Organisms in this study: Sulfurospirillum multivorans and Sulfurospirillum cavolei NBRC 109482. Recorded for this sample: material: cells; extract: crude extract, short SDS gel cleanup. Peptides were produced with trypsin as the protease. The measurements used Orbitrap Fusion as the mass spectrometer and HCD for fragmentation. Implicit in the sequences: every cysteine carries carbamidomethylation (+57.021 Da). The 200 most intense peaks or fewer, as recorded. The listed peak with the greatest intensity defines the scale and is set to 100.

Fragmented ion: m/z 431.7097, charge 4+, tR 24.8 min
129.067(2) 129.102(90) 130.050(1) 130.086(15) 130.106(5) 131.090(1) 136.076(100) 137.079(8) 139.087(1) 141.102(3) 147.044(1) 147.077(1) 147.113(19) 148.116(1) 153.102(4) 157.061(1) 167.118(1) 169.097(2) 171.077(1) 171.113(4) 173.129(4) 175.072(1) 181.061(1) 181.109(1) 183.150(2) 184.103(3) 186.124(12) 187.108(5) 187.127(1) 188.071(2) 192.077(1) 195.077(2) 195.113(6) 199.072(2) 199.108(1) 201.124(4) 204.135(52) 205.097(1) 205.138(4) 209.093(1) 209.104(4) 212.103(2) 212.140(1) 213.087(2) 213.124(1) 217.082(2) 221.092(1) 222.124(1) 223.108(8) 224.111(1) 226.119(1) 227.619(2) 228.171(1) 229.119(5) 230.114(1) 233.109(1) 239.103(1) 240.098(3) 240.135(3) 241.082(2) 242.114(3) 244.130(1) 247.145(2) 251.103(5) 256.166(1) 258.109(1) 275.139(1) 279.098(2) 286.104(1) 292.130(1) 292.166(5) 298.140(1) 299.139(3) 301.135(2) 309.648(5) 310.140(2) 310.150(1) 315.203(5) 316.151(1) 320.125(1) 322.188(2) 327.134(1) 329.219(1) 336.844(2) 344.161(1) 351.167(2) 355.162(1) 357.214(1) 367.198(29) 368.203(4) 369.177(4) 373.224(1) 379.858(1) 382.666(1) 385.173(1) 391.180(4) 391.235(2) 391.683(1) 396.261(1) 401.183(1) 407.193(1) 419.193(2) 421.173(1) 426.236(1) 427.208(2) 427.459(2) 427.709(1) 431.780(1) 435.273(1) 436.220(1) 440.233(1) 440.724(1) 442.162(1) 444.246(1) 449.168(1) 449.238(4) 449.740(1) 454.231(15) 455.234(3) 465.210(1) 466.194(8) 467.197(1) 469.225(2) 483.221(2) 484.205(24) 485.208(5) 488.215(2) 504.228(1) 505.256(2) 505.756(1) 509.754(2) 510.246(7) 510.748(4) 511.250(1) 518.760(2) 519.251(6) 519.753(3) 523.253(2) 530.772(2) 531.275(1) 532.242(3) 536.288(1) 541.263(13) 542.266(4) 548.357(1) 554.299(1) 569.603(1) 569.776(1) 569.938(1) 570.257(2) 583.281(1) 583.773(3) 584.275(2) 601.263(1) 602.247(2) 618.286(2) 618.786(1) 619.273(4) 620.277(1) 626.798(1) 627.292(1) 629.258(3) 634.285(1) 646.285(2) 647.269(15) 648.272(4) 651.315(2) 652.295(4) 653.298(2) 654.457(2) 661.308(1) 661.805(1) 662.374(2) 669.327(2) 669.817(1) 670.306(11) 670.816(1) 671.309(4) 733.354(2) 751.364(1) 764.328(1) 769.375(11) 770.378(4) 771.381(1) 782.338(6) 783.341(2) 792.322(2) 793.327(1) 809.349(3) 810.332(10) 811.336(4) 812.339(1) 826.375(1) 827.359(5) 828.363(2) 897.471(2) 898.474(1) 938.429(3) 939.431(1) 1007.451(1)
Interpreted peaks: y1 +K 147.11 | y2 +G 204.14 | y3 +Y 367.20 | y3++ 184.10 | y4 +S 454.23 | y4++ 227.62 | y5 +S 541.26 | y6 +E 670.31 | y7 +V 769.38 | y8 +K 897.47 | y8++ 449.24 | y9++ +Y 530.77 | y11++ +DY 669.82 | b2 +QE 258.11 | b6 827.36 | y1-H2O 129.10 | y1-NH3 130.09 | y2-H2O 186.12 | y2-NH3 187.11 | y4-H2O 436.22 | y5-H2O 523.25 | y6-H2O 652.30 | y7-H2O 751.36 | y8-H2O++ 440.23 | y8-NH3++ 440.72 | y11-NH3++ 661.31 | b2-H2O 240.10 | b2-NH3 241.08 | b3-NH3 369.18 | b4-H2O 483.22 | b4-NH3 484.21 | b4-H2O++ 242.11 | b5-H2O 646.29 | b5-NH3 647.27 | b6-H2O 809.35 | b6-NH3 810.33 | b7-NH3 938.43 | b7-H2O++ 469.23 | b8-H2O++ 518.76 | b8-NH3++ 519.25 | b9-H2O++ 583.28 | b9-NH3++ 583.77 | b10-H2O++ 626.80 | b10-NH3++ 627.29 | a2 230.11 | p-H2O++++ 427.21 | p-NH3++++ 427.46 | int(SS-CO) 147.08 | int(SS-H2O) 157.06 | int(SS) 175.07 | int(ES-H2O) 199.07 | int(VE-CO) 201.12 | int(ES) 217.08 | int(YG) 221.09 | int(SY-CO) 223.11 | int(KV) 228.17 | int(VE) 229.12 | int(KD) 244.13 | int(SY) 251.10 | int(DY) 279.10 | int(YK) 292.17 | int(VES-H2O) 298.14 | int(YY-CO) 299.14 | int(VES) 316.15 | int(YY) 327.13 | int(KVE) 357.21 | int(YKV) 391.24 | int(KDY) 407.19 | int(DYY) 442.16 | int(KVES) 444.25 | int(YYKV) 554.30 | int(KDYY) 570.26 | imm. Y 136.08 | y1-H2O isotope 130.11 | y1-NH3 isotope 131.09 | imm. Y isotope 137.08 | y1 isotope 148.12 | y2-H2O isotope 187.13 | y2 isotope 205.14 | int(SY-CO) isotope 224.11 | y3 isotope 368.20 | p-NH3++++ isotope 427.71 | y8++ isotope 449.74 | y4 isotope 455.23 | b4-NH3 isotope 485.21 | b8-NH3++ isotope 519.75 | y9++ isotope 531.28 | y5 isotope 542.27 | b9-NH3++ isotope 584.28 | b5-NH3 isotope 648.27 | y6-H2O isotope 653.30 | y11-NH3++ isotope 661.81 | y6 isotope 671.31 | y7 isotope 770.38 | y7 2nd isotope 771.38 | b6-NH3 isotope 811.34 | b6-NH3 2nd isotope 812.34 | b6 isotope 828.36 | y8 isotope 898.47 | b7-NH3 isotope 939.43
Peptide matches:
1. QEKDYYKVESSYGK (prob. 99%)
Mods: none | Molecular formula: C77H114N18O27 | Precursor mass error: -0.2 ppm | Intensity explained: 77% | Cleavages seen: 11 of 13 | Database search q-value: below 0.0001 | Protein match: Heat shock protein Hsp20 (SMUL_0547, A0AA86AL32) | Residues: 84-97 | Taxon: Sulfurospirillum multivorans | Precursor neutral mass: 1722.810 Da | Order not shown by the fragments: Q1-E2, D4-Y5